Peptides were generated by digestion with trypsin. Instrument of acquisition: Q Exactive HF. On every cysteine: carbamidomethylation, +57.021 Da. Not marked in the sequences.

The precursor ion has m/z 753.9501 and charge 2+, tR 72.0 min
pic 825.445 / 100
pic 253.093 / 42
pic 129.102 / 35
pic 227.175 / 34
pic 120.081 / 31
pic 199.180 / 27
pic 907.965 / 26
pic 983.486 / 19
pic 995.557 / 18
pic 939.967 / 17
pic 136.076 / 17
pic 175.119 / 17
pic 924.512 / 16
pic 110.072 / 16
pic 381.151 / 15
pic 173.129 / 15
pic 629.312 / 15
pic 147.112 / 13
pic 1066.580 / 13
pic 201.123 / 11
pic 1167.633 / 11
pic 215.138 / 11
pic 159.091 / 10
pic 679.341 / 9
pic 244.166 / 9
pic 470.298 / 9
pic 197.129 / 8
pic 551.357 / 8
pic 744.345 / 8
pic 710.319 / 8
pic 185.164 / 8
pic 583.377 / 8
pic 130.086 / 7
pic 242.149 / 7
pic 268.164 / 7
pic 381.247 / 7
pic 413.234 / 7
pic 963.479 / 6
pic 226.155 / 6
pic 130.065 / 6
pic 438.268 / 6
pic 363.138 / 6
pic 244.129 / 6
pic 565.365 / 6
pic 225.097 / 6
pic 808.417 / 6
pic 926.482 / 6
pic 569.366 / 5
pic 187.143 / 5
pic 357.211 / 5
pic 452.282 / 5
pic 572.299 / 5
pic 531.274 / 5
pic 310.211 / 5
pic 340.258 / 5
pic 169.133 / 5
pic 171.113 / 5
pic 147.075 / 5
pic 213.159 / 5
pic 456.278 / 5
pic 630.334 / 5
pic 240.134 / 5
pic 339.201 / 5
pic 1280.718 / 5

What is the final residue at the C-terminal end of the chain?
K, lysine.

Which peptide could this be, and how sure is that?
LLLTAAVPVGPDNVK (0.99)

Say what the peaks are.
129.102 y1-18
130.086 y1-17
147.112 y1
199.180 a2
227.175 b2
242.149 internal AAV
244.129 internal TAA
268.164 internal AVP
339.201 internal AAVP
340.258 b3
357.211 internal LTAA
565.365 b6-18
572.299 y5
583.377 b6
808.417 y8-17
825.445 y8
924.512 y9
995.557 y10
1066.580 y11
1167.633 y12
1280.718 y13

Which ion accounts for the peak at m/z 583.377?
The ion b6 accounts for m/z 583.377: the first 6 residues (LLLTAA), charge 1+.

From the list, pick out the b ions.
b2, b3 and b6.

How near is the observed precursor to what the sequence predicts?
Theory gives m/z 753.9481; the error is then +2.6 ppm.

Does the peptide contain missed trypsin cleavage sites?
No, none.